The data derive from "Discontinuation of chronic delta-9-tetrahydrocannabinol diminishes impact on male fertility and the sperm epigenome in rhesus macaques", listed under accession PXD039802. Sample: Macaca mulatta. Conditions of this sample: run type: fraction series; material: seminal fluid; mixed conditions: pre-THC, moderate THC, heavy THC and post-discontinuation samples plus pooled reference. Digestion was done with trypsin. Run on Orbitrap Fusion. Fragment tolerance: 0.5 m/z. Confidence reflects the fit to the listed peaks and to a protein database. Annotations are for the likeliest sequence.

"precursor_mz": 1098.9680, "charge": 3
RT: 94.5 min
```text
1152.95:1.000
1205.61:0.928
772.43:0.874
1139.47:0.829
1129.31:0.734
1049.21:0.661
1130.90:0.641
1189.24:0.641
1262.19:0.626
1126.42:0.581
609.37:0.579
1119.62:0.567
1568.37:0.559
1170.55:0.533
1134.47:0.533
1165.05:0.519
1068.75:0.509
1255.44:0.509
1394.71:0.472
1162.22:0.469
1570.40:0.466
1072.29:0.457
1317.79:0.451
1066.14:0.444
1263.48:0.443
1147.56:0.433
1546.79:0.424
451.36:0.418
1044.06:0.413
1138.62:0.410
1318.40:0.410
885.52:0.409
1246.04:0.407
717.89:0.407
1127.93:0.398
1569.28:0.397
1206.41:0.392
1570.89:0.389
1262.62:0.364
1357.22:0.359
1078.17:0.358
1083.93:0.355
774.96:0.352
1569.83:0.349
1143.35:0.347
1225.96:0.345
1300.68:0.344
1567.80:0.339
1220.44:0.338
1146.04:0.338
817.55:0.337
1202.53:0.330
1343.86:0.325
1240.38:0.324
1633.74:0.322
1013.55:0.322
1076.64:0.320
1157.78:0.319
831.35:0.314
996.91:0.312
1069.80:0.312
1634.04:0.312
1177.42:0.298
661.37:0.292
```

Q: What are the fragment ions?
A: y(1)+ = 451.36 | y(3)+ = 609.37 | b(8)++ = 717.89 | y(4)+ = 772.43 | b(9)++ = 774.96 | y(12)++ = 817.55 | y(5)+ = 885.52 | y(6)+ = 1013.55 | y(7)+ = 1126.42 | b(17)++ = 1205.61 | y(8)+ = 1255.44 | b(18)++ = 1262.19 | b(19)++ = 1343.86 | b(20)++ = 1394.71 | y(11)+ = 1546.79 | y(12)+ = 1633.74

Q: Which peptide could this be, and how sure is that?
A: (+304.21)-K(+304.21)TAALQNVNISGSFELQLYTGK(+304.21)
Confidence: 99%

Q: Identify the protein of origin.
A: Protein-glutamine gamma-glutamyltransferase 4 (TGM4, A0A5F8AHV0), residues 497 to 518; number of other genes with the same peptide: 1.